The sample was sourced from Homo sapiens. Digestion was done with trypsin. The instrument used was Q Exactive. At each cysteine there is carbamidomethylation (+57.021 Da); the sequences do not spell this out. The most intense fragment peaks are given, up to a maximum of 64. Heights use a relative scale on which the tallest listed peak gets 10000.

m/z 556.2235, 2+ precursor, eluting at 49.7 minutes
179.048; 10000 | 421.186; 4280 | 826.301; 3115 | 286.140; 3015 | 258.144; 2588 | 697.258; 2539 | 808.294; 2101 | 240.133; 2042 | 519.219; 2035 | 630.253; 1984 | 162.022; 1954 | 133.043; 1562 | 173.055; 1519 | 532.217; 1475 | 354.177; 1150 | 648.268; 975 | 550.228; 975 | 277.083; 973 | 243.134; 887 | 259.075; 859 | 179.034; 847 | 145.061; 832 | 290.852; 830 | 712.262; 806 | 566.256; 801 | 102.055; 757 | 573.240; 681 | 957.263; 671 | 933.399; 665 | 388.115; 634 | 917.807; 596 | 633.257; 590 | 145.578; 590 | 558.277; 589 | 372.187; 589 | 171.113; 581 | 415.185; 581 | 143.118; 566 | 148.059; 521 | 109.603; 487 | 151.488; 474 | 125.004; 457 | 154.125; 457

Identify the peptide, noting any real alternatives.
* DGLEM[+15.9949]EK[+114.0429]C | 99%

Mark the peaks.
102.06 is E immonium | 133.04 is C(cam) immonium | 143.12 is int GL-CO | 145.06 is a2 | 171.11 is int GL | 173.06 is b2 | 179.05 is y1 | 243.13 is int LE | 258.14 is a3 | 259.08 is int EM[+15.9949]-H2O | 277.08 is int EM[+15.9949] | 286.14 is b3 | 354.18 is int EK[+114.0429]-H2O | 372.19 is int EK[+114.0429] | 415.19 is b4 | 421.19 is y2 | 519.22 is int M[+15.9949]EK[+114.0429] | 532.22 is y3-H2O | 550.23 is y3 | 648.27 is int EM[+15.9949]EK[+114.0429] | 697.26 is y4 | 808.29 is y5-H2O | 826.30 is y5 | 933.40 is b7